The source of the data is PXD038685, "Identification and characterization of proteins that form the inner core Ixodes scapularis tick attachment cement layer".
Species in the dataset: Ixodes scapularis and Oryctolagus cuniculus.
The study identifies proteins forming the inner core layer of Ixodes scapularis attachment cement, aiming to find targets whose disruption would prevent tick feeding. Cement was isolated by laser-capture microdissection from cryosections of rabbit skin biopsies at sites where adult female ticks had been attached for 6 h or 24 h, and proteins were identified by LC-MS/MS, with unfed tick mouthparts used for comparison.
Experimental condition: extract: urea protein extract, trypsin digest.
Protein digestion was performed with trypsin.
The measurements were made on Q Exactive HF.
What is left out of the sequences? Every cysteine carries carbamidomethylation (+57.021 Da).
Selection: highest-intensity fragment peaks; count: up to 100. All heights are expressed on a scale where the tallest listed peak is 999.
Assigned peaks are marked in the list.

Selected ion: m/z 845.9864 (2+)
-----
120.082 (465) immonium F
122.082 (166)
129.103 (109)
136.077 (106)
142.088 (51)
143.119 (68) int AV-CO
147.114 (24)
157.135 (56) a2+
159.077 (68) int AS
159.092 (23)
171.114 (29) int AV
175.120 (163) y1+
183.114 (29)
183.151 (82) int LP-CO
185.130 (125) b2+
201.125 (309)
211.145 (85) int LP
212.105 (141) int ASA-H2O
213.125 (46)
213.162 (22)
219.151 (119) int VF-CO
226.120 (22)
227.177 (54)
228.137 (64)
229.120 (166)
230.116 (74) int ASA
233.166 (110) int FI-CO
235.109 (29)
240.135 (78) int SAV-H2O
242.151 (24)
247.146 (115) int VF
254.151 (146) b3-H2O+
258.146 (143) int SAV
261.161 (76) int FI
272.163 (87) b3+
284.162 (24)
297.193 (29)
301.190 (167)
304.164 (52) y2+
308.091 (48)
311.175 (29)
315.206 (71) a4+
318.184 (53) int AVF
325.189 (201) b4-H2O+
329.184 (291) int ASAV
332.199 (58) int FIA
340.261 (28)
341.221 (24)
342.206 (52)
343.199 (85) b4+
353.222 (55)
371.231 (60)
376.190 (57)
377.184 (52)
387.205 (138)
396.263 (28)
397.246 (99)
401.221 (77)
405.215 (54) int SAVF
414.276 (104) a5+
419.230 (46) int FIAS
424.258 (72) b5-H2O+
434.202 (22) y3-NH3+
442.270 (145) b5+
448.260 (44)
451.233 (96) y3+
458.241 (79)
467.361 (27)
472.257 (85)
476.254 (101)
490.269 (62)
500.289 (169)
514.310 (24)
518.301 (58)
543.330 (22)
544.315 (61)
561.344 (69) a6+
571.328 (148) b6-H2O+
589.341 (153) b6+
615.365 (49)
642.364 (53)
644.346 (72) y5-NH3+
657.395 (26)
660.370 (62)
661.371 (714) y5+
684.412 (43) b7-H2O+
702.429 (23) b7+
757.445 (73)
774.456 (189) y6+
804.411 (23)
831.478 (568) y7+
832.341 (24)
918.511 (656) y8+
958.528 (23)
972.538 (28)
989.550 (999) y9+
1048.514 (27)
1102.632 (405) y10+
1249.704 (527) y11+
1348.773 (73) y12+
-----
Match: IASAVFIASGLPIFER [very high, 99%]
Molecular formula: C80H127N19O21 | Theoretical neutral mass: 1689.9454 Da | Backbone bonds with an ion: 13 of 15 | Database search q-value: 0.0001 | Measured neutral mass: 1689.958 Da | Residues whose order the peaks leave open: I1-A2, P12-I13